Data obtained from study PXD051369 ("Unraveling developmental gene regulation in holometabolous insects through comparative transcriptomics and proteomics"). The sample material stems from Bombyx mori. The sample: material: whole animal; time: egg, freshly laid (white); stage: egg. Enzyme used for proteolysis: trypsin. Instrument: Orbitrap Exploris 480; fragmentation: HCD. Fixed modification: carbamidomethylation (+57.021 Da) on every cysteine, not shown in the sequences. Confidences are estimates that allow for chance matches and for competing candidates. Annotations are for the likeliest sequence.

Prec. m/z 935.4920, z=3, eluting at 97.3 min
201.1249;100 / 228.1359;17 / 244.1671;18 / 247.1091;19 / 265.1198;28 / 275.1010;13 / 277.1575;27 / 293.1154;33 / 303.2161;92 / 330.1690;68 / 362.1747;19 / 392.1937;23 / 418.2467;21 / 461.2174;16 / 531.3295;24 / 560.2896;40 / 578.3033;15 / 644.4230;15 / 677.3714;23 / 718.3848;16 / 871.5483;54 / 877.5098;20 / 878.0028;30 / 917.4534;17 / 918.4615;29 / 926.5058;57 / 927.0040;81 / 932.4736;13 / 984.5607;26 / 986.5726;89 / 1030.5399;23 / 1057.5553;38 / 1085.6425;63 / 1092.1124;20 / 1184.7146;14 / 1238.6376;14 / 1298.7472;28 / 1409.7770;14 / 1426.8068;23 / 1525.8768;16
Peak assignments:
| m/z | ion |
|---|---|
| 303.2161 | y2+ |
| 418.2467 | y3+ |
| 531.3295 | y4+ |
| 644.4230 | y5+ |
| 871.5483 | y7+ |
| 986.5726 | y8+ |
| 1085.6425 | y9+ |
| 1184.7146 | y10+ |
| 1298.7472 | y11+ |
| 1426.8068 | y12+ |
| 1525.8768 | y13+ |
| 984.5607 | y18++ |
| 1092.1124 | y20++ |
| 201.1249 | b2+ |
| 330.1690 | b3+ |
| 1409.7770 | y12-NH3+ |
| 228.1359 | internal-VQ |
| 265.1198 | internal-EY-CO |
| 293.1154 | internal-EY |
What it could be: {"SLEYESQGQGSIVQNVVN(+0.98)NLIIDKR": "95%"}
Chemical formula: C120H198N34O43
Bonds covered: 15 of 24
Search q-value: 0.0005
Neutral mass: 2803.454 Da
Stretches of unproven order: S1-L2, Y4-E5, S6-Q7, G8-I12, N19-L20, K24-R25